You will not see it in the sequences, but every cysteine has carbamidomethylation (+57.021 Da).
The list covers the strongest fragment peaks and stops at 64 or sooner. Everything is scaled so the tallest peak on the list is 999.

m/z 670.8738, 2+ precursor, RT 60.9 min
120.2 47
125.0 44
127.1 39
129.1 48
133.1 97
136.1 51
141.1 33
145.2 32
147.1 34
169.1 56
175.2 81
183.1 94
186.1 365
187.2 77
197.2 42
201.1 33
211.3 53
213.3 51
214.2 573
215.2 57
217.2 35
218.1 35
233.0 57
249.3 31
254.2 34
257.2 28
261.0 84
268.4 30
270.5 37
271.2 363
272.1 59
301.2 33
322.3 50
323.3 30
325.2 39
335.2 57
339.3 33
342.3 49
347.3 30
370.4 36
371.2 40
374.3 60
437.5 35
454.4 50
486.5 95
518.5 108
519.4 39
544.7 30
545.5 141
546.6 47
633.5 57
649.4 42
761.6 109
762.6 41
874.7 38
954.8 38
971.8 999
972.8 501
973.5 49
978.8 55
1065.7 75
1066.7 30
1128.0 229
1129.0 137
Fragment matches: 175.2 is y1 | 186.1 is a2 | 197.2 is b2-17 | 214.2 is b2 | 254.2 is b3-17 | 271.2 is b3 | 342.3 is a4 | 370.4 is b4 | 486.5 is y8^2 | 518.5 is y4 | 519.4 is y4 iso1 | 633.5 is y5 | 761.6 is y6 | 762.6 is y6 iso1 | 874.7 is y7 | 971.8 is y8 | 972.8 is y8 iso1 | 1128.0 is y10 | 1129.0 is y10 iso1
Peptide: NVGVPLQDLMVR (confidence 99%)
Modifications: none
Calculated mass: 1339.7282 Da
Precursor error: +3.6 ppm
Explained intensity: 64%
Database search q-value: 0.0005
Order taken from the database: N1-V2, L9-V11

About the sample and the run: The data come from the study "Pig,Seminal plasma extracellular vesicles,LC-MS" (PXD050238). Origin (species): Sus scrofa domesticus. Protease for the digest: trypsin. The spectra come from Orbitrap Fusion, and fragmentation was by HCD. Fragment tolerance: 0.5 m/z.